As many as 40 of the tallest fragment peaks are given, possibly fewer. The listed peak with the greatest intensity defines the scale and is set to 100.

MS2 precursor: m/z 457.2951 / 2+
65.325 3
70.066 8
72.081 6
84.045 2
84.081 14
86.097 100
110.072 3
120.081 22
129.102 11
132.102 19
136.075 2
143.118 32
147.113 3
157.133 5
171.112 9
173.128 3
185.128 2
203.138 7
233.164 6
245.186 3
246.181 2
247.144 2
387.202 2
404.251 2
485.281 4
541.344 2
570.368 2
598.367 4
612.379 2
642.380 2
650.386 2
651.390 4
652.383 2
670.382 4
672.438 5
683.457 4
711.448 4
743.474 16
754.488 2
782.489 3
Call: GLASRIIAL, highly likely
Elemental formula: C41H76N12O11; Theoretical neutral mass: 912.5757 Da; Intensity explained: 65%; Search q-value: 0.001; Source protein: Ankyrin-1 (ANK1, P16157); Protein positions: 970-978; Taxon: Homo sapiens; Precursor neutral mass: 912.576 Da
Marked peaks:
86.10 immonium L/I
143.12 a2
132.10 y1
743.47 y7
171.11 b2
203.14 y2
672.44 y6
683.46 a7
598.37 b6
485.28 b5
711.45 b7
782.49 b8
570.37 a6
185.13 y2-H2O
754.49 a8

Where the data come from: Source organism: Homo sapiens. Sample details: material: kidney tumour tissue; clinical group: renal cell carcinoma; extract: HLA class I immunopeptides (W6/32 immunoprecipitation); fraction: 6. Protease: none. The measurements were made on Q Exactive HF.